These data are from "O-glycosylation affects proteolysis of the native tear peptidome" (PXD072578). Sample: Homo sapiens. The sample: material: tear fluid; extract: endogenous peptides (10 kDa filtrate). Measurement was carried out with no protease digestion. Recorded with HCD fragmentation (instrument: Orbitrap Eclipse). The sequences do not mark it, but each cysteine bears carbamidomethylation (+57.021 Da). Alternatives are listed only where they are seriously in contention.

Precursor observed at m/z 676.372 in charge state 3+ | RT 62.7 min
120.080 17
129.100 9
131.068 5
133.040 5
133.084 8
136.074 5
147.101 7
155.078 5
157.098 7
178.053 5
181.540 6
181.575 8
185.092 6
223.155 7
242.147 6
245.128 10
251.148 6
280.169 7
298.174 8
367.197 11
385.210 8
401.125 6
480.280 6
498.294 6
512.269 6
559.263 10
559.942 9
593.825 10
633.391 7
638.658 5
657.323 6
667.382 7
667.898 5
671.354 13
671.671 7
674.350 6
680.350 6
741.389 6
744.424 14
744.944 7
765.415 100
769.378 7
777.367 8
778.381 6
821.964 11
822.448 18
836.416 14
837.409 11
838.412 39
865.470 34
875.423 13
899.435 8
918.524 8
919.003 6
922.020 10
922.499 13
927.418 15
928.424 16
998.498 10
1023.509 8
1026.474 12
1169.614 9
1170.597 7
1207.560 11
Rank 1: SPLSLPFVPGRVPPSSFSR - fairly confident, 90%
PTMs: none | Chemical formula: C94H147N25O25 | Theoretical neutral mass: 2026.1000 Da | Bonds covered: 6 of 18 | From protein: Opiorphin prepropeptide (OPRPN, Q99935) | Position in protein: 59-77 | Order not fixed by the main ion series: S1-P2, P6-V8, P9-P13, P14-R19
Annotated peaks: y6 = 680.350, y11 2+ = 593.825, y14 2+ = 765.415, y15 2+ = 821.964, y16 2+ = 865.470, y17 2+ = 922.020, b2 = 185.092, b3 = 298.174, b4 = 385.210, b5 = 498.294, y2-NH3 = 245.128, y11-NH3 = 1169.614, b3-H2O = 280.169, b4-H2O = 367.197, b5-H2O = 480.280, a2 = 157.098, imm(F) = 120.080